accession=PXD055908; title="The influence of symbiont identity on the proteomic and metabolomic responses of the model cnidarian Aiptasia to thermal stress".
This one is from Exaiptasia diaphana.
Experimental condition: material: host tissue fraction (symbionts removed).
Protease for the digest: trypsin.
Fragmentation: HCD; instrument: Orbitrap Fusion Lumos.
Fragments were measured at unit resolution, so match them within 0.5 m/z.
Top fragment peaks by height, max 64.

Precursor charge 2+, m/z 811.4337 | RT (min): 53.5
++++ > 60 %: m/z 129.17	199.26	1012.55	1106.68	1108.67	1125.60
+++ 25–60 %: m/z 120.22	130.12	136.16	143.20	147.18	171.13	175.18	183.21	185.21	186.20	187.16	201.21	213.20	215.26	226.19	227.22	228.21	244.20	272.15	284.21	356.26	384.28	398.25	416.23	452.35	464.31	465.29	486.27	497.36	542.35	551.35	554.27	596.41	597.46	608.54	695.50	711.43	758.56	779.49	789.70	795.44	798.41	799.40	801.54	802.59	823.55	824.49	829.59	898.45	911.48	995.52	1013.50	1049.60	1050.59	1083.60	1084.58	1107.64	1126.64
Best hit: ILGNVLTISC(cam)SPGYK
Match confidence: very high
Modified residues: carbamidomethylation on C10; Molecular formula: C72H120N18O22S; Precursor mass error: -1.0 ppm; Explained intensity: 35%; Bonds covered: 10 of 14; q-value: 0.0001; Protein: Sushi, von Willebrand factor type A, EGF and pentraxin domain-containing protein 1-like (A0A913YGI9); Residues: 2356-2370; Organism: Exaiptasia diaphana; Order not fixed by the main ion series: S9-C10, P12-Y14
Fragment ions: y1-H2O 129.17; y10 1125.60; y9 1012.55; a2 199.26; y4 464.31; Imm-Y 136.16; y7 798.41; b2 227.22; y5 551.35; y9 13C 1013.50; y10 13C 1126.64; y8 911.48; y1 147.18; y7 13C 799.40; b3 284.21; y6 or b7 711.43; b4 398.25; b5 497.36